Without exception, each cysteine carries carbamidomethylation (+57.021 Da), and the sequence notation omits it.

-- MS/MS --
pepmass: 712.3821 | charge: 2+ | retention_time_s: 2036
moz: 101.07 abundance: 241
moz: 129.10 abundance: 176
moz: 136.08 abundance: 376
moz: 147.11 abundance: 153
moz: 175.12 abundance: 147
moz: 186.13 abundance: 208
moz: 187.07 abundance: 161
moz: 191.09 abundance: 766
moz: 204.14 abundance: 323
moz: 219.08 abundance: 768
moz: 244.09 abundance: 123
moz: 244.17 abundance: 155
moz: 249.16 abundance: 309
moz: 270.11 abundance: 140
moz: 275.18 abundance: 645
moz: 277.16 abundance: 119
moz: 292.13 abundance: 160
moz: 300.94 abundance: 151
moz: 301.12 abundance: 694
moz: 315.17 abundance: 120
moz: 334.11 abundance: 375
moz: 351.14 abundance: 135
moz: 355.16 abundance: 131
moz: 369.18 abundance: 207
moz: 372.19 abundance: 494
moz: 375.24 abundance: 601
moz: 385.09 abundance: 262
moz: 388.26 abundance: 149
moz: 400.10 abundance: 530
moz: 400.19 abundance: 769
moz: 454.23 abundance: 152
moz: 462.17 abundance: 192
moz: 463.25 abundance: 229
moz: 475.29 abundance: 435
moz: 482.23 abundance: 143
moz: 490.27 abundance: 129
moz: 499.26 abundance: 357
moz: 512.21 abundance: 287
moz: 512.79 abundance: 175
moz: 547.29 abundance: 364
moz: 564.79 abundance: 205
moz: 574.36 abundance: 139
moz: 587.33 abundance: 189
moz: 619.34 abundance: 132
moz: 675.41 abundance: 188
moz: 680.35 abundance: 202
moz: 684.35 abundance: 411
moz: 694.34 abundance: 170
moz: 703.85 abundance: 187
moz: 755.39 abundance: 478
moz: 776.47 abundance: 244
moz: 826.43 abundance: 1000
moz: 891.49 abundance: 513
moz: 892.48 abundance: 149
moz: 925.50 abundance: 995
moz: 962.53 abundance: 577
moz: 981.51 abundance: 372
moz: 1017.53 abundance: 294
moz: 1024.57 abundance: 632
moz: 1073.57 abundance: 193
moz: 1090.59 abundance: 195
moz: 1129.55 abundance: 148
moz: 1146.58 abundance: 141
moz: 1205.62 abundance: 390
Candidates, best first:
  GENVVVAAHGN(deam)SLR - secure, 99%
PTMs: deamidation on N11; Chemical formula: C59H98N20O21; Calculated monoisotopic mass: 1422.7215 Da; Precursor mass error: +19.7 ppm; Explained intensity: 39%; Bond coverage: 11 of 13; Precursor neutral mass: 1422.750 Da; Residues the ladder does not order: G1-E2, S12-L13
Fragment annotation: [(175.12, "y1"), (187.07, "b2"), (301.12, "b3"), (372.19, "a4"), (375.24, "y3"), (400.19, "b4"), (463.25, "y9++"), (482.23, "b5-NH3"), (490.27, "y4"), (499.26, "b5"), (512.79, "y10++"), (547.29, "y5"), (619.34, "y12++"), (684.35, "y6"), (755.39, "y7"), (826.43, "y8"), (925.50, "y9"), (1024.57, "y10")]

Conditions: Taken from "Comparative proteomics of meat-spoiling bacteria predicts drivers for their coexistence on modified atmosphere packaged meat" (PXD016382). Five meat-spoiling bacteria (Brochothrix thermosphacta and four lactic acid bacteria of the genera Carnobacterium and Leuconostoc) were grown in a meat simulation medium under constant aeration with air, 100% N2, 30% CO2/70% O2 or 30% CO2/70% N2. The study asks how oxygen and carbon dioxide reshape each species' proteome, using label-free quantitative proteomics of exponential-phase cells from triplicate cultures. Enzymatic digestion was performed using trypsin. Instrument = Q Exactive HF-X; fragmentation = HCD.